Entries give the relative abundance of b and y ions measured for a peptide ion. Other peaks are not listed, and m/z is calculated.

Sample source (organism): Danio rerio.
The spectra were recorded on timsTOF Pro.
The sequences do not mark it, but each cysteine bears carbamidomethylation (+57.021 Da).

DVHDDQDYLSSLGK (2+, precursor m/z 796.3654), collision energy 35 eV
204.1343 753 y2
352.1616 999 b3
404.2504 558 y4
467.1885 311 b4
491.2824 597 y5
604.3665 389 y6
710.2740 117 b6
767.4298 532 y7
825.3010 714 b7
1010.5153 389 y9
1240.5692 272 y11

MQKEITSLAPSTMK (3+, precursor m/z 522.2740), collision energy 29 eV
260.1064 150 b2
278.1533 212 y2
282.1465 132 y5²⁺
379.2010 181 y3
388.2013 129 b3
409.7075 185 b7²⁺
417.7231 223 y8²⁺
466.2330 731 y4
466.2495 198 b8²⁺
468.2469 66 y9²⁺
517.2439 191 b4
550.2944 104 b10²⁺
563.2858 999 y5
630.3279 66 b5
634.3229 536 y6
644.3343 202 b12²⁺
653.3578 237 y12²⁺
717.3871 42 y13²⁺
731.3756 80 b6
747.4069 226 y7
818.4077 122 b7
834.4390 153 y8
931.4918 157 b8
935.4866 237 y9
1002.5289 31 b9
1048.5707 139 y10
1177.6133 35 y11

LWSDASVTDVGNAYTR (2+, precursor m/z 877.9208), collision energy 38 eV
300.1707 473 b2
387.2027 326 b3
439.2299 221 y3
502.2296 242 b4
510.2671 484 y4
573.2667 999 b5
624.3100 273 y5
660.2988 242 b6
681.3315 536 y6
759.3672 252 b7
780.3999 515 y7
860.4149 505 b8
895.4268 526 y8
975.4418 200 b9
996.4745 568 y9
1074.5103 105 b10
1095.5430 231 y10
1131.5317 231 b11
1182.5750 95 y11
1455.6710 379 y14

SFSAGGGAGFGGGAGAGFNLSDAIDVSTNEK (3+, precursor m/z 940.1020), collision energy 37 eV
276.1554 644 y2
390.1983 880 y3
393.1768 670 b4
491.2460 460 y4
564.2413 736 b7
578.2780 670 y5
635.2784 131 b8
677.3464 355 y6
692.2998 118 b9
776.8781 999 y14²⁺
792.3734 618 y7
805.3889 171 y15²⁺
839.3682 973 b10
896.3897 592 b11
905.4575 565 y8
953.4112 145 b12
961.9581 723 y20²⁺
976.4946 486 y9
990.4689 697 y21²⁺
1010.4326 329 b13
1064.0031 381 y22²⁺
1081.4697 131 b14
1091.5215 131 y10
1092.5138 920 y23²⁺
1156.5431 237 y25²⁺
1178.5536 355 y11
1209.5283 276 b16
1213.5646 118 y27²⁺
1249.0831 434 y28²⁺
1266.5498 145 b17
1291.6376 250 y12
1292.5991 342 y29²⁺
1527.6611 552 b19

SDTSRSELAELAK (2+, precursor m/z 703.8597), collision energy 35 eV
331.2340 999 y3
460.2766 208 y4
547.2471 229 b5
644.3978 895 y6
763.3217 229 b7
876.4058 187 b8
947.4429 208 b9
1076.4855 375 b10
1189.5696 812 b11
1260.6067 500 b12

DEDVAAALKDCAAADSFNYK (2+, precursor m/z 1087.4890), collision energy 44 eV
310.1761 626 y2
360.1038 999 b3
424.2191 680 y3
459.1722 143 b4
530.2093 670 b5
571.2875 241 y4
601.2464 461 b6
658.3195 856 y5
672.2835 417 b7
773.3464 494 y6
785.3676 110 b8
844.3835 99 y7
915.4207 505 y8
986.4578 110 y9
1028.4895 154 b10
1146.4884 99 y10
1259.5573 99 b12
1261.5154 307 y11
1330.5944 527 b13
1389.6104 263 y12

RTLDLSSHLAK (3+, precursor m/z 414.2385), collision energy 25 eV
258.1561 102 b2
278.1661 97 y5²⁺
331.2340 244 y3
371.2401 145 b3
378.2242 59 y7²⁺
455.7407 242 b8²⁺
468.2929 109 y4
486.2671 999 b4
512.2827 135 b9²⁺
555.3250 199 y5
599.3511 62 b5
642.3569 254 y6
686.3832 26 b6
755.4410 114 y7
773.4152 107 b7
870.4680 85 y8
910.4741 21 b8

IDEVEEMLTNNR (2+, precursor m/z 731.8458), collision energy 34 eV
229.1183 866 b2
289.1619 416 y2
358.1609 716 b3
403.2048 733 y3
457.2293 549 b4
504.2525 682 y4
586.2719 200 b5
617.3365 882 y5
715.3145 566 b6
748.3770 383 y6
846.3550 150 b7
877.4196 999 y7
1006.4622 300 y8
1105.5306 500 y9
1234.5732 366 y10
1288.5725 400 b11
1349.6002 616 y11

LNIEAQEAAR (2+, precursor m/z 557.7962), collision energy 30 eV
228.1343 177 b2
246.1561 116 y2
317.1932 27 y3
341.2183 171 b3
446.2358 199 y4
470.2609 82 b4
541.2980 67 b5
574.2944 388 y5
645.3315 999 y6
774.3741 959 y7
798.3992 61 b7
869.4363 150 b8
887.4581 260 y8
940.4734 67 b9
1001.5010 199 y9

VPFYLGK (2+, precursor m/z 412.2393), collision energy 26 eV
197.1284 308 b2
204.1343 170 y2
317.2183 999 y3
344.1969 214 b3
480.2816 905 y4
507.2602 295 b4
620.3442 145 b5
627.3501 861 y5
724.4028 547 y6

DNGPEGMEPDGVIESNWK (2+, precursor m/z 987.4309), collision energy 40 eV
333.1921 338 y2
384.1514 435 b4
513.1940 806 b5
534.2671 387 y4
570.2155 612 b6
663.3097 999 y5
701.2559 870 b7
776.3937 387 y6
830.2985 628 b8
932.4836 725 y8
1042.3782 322 b10
1144.5634 677 y10
1273.6060 177 y11
1311.5521 322 b13

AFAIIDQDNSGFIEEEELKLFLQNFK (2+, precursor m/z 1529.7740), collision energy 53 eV
290.1499 397 b3
403.2340 356 b4
408.2242 999 y3
536.2827 410 y4
631.3450 465 b6
649.3668 561 y5
796.4352 123 y6
874.4305 575 b8
909.5193 123 y7
1279.5953 246 b12
1392.6794 246 b13

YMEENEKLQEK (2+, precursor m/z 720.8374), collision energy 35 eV
276.1554 886 y2
295.1111 999 b2
404.2140 650 y3
424.1537 537 b3
517.2980 763 y4
553.1963 198 b4
645.3930 320 y5
667.2392 85 b5
774.4356 273 y6
796.2818 424 b6
888.4785 424 y7
924.3768 245 b7
1017.5211 320 y8
1037.4608 565 b8
1146.5637 330 y9
1165.5194 85 b9
1277.6042 311 y10
1294.5620 264 b10